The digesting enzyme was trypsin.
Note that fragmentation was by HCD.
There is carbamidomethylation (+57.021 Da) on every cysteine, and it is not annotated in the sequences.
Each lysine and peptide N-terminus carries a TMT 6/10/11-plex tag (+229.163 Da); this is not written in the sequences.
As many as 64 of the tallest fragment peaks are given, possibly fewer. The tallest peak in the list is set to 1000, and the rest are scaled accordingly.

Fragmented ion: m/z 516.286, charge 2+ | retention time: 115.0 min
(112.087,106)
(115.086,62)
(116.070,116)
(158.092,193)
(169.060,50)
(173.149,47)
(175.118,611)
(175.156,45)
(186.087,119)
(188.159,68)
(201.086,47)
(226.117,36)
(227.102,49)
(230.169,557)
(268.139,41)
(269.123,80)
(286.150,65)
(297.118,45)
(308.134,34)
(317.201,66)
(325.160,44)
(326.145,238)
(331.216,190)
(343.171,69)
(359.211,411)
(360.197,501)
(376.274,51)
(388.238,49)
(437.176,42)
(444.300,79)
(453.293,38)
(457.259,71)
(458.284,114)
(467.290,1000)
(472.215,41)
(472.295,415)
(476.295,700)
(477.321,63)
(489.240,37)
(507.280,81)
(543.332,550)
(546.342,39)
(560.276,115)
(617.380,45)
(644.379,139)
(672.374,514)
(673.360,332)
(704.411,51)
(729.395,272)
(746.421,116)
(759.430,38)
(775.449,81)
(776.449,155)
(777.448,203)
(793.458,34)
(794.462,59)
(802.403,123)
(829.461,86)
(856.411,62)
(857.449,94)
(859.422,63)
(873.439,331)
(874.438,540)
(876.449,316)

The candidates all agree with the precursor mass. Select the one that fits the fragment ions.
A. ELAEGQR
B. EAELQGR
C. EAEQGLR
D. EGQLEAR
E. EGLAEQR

(A)
b and y ion matches: 11 for A, 6 for B, 4 for C, 4 for D and 5 for E.

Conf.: very high
Interpreted peaks:
  112.087 imm(R-NH3)
  158.092 y1-NH3
  175.118 y1
  186.087 internal GQ
  201.086 internal AE
  230.169 whole tag
  286.150 y2-NH3
  331.216 a1
  343.171 y3-NH3
  359.211 b1
  360.197 y3
  444.300 a2
  472.215 y4-NH3
  472.295 b2
  489.240 y4
  507.280 parent-H2O²⁺
  543.332 b3
  560.276 y5
  644.379 a4
  672.374 b4
  673.360 y6
  729.395 b5
  829.461 a6
  857.449 b6